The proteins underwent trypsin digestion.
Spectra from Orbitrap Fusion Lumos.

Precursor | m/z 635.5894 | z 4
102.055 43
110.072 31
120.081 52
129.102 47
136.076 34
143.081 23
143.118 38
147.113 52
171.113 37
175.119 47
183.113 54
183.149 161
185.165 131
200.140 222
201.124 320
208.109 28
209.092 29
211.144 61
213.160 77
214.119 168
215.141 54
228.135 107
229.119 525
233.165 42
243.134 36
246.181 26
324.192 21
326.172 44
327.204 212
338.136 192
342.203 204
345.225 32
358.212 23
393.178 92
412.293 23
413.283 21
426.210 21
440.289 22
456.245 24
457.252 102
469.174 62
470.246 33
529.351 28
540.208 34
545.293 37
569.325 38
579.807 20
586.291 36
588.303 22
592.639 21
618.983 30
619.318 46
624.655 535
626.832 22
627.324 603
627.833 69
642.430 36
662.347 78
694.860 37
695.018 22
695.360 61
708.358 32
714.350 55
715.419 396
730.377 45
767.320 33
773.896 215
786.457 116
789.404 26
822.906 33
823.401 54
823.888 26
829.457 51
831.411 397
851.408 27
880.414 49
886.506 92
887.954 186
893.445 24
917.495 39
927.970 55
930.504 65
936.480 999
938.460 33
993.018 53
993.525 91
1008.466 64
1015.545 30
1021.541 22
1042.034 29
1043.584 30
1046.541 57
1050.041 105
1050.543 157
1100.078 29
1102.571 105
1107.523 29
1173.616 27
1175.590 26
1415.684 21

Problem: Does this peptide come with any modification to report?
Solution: No, none.

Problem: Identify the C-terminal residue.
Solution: That is arginine (R).

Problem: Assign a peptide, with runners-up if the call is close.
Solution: VELVNLPIDSAGRPNIHQEPQGR
Posterior probability: 0.99

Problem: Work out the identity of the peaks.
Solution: y_17++ 936.480, y_17+++ 624.655, b_2 229.119, y_15++ 831.411, a_2 201.124, int(NL-CO) 200.140, y_14++ 773.896, int(LVN) 327.204, b_3 342.203, y_16++ 887.954, int(VN) 214.119, int(LP-CO) 183.149, y_19++ M+1 1050.543, int(LV-CO) 185.165, int(NL) 228.135, y_19++ 1050.041, y_4 457.252, y_18++ M+1 993.525, y_18+++ 662.347, int(LV) 213.160, y_12++ M+1 695.360, int(LP) 211.144, y_6 714.350, y_17-NH3++ 927.970, y_15-NH3++ M+1 823.401, int(EL-CO) 215.141, y_18++ 993.018, y_1 175.119, y_13++ 730.377, int(PID) 326.172, E immonium 102.055, y_12++ 694.860, int(EL) 243.134, y_5 586.291, y_15-NH3++ 822.906, H immonium 110.072, y_7 851.408, y_10 1175.590, int(ELVN) 456.245, int(LVNL) 440.289, y_10++ 588.303, y_7++ 426.210, b_3-H2O 324.192
Probable co-eluting peptide: QPEMAPMLQVK (2+), giving y_1 147.113, y_2 246.181, y_6 715.419, y_7 786.457, y_8 917.495, y_9 1046.541